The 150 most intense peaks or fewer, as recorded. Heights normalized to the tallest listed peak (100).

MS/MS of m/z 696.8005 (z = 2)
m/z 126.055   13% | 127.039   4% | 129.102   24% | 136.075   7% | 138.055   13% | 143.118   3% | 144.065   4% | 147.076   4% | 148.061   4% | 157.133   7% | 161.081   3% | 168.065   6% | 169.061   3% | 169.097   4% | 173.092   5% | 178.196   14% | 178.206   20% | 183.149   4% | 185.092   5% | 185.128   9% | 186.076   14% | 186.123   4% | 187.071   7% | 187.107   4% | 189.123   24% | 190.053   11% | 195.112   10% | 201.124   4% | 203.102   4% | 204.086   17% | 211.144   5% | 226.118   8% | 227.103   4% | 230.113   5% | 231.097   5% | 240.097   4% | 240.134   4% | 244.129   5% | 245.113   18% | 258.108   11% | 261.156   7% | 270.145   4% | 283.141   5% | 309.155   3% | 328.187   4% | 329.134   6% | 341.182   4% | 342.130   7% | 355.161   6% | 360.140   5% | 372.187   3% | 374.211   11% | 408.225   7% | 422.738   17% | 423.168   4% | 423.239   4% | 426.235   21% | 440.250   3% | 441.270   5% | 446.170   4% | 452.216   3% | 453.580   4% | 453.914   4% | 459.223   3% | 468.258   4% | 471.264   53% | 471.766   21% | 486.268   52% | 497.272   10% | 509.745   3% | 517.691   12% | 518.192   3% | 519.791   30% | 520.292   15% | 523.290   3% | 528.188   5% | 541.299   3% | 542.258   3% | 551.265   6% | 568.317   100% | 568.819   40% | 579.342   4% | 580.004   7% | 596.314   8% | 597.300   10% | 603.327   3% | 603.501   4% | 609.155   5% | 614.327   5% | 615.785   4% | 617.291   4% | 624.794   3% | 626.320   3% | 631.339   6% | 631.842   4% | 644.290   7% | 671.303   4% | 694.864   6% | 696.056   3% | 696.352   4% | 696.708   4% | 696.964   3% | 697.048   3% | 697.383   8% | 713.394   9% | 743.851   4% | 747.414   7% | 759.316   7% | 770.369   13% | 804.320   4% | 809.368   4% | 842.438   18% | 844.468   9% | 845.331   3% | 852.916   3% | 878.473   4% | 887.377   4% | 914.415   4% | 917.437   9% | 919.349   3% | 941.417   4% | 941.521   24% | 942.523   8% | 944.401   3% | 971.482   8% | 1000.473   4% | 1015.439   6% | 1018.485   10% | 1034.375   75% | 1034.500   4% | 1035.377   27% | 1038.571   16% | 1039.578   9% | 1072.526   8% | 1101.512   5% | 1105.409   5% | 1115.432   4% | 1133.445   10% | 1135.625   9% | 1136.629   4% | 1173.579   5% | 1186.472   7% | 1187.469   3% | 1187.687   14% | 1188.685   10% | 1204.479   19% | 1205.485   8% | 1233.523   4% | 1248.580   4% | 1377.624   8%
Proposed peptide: (ac)-M(ox)QQDKDDDVALG
Probability: 0.99
PTMs: acetylation on the N-terminus and oxidation on M1 | Calculated mass: 1391.5875 Da | Precursor error: -0.7 ppm | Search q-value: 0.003 | Protein: Uncharacterized protein (LOC112281367, A9SPX3) | Protein positions: 1-12 | Species: Physcomitrium patens | Observed mass: 1391.586 Da | Stretches of unproven order: D4-D6, L11-G12
Peaks accounted for:
m/z 189.123: y2
m/z 190.053: b1
m/z 446.170: b3
m/z 804.320: b6
m/z 919.349: b7
m/z 1034.375: b8
m/z 517.691: b8++
m/z 1133.445: b9
m/z 1204.479: b10
m/z 1115.432: b9-H2O
m/z 1186.472: b10-H2O
m/z 518.192: b8++ isotope
m/z 1035.377: b8 isotope
m/z 1187.469: b10-H2O isotope
m/z 1205.485: b10 isotope

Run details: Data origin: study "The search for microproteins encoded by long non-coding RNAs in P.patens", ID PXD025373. Biological source: Physcomitrium patens. Experimental condition: material: gametophore; extract: endogenous peptides. Keep in mind that nobody digested this sample with a protease before measuring it. Instrument used: Q Exactive HF. Fragmentation used: HCD.